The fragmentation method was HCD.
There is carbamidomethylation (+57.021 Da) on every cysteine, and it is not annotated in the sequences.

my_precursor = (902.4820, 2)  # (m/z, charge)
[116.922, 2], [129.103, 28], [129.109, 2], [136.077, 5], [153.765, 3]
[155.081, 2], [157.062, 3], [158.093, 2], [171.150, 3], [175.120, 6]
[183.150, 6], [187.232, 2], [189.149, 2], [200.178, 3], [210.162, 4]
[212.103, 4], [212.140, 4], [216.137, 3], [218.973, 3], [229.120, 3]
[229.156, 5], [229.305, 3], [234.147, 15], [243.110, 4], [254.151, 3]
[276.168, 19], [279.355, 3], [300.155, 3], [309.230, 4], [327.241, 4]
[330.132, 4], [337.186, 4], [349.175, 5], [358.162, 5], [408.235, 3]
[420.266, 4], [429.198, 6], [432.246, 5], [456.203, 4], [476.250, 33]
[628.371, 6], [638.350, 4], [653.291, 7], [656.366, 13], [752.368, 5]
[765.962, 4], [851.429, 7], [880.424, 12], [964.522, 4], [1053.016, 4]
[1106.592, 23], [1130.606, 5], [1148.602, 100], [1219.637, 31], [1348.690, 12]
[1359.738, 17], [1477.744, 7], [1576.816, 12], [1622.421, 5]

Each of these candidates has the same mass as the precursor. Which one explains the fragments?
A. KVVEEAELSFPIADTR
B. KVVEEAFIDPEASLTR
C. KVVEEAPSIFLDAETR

Best fit: C

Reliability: 99%
Ions assigned: y1 +R = 175.120, y2 +T = 276.168, y4 +AE = 476.250, y7 +FLD = 851.429, y8 +I = 964.522, y10 +PS = 1148.602, y11 +A = 1219.637, y12 +E = 1348.690, y13 +E = 1477.744, y14 +V = 1576.816, b3 +KVV = 327.241, b6 +EEA = 656.366, y1-17 = 158.093, y10-18 = 1130.606, b2-18 = 210.162, b3-18 = 309.230, b6-18 = 638.350, a2 = 200.178, a6 = 628.371, int(VE) = 229.120, int(LDA) = 300.155, int(EEA) = 330.132, int(VEE) = 358.162, int(VEEA) = 429.198